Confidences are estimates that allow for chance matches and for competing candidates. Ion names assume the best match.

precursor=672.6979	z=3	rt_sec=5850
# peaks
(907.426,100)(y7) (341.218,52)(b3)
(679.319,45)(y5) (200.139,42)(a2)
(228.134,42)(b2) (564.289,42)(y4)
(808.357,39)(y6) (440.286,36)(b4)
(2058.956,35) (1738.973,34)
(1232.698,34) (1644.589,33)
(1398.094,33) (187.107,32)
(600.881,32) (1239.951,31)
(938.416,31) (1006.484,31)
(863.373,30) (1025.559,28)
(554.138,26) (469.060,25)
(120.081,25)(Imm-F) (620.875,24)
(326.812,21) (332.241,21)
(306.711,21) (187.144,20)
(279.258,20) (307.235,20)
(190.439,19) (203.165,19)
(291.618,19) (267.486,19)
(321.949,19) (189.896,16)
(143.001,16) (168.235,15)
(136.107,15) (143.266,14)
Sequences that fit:
  NLLVLGTLADVVEDQFNR (prob. 0.90)
Modified residues: none | Chemical formula: C89H146N24O29 | Error: +1.5 ppm | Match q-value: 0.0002 | Protein match: Light-independent protochlorophyllide reductase subunit N (bchN, A0A2K8UIT7) | Residues: 178-195 | Neutral mass: 2015.072 Da | Order taken from the database: N1-L2, L5-V11, Q15-R18

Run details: Taxonomy: Candidatus Thiodictyon syntrophicum str. Cad16. Sample conditions: strain: Cad16T; genome: GCA_002813775.1; material: cells from in situ dialysis bag culture; medium: autotrophic Pfennig's medium II; setting: Lake Cadagno chemocline, in situ. The proteins underwent trypsin digestion. MS instrument: Q Exactive | fragmentation: HCD.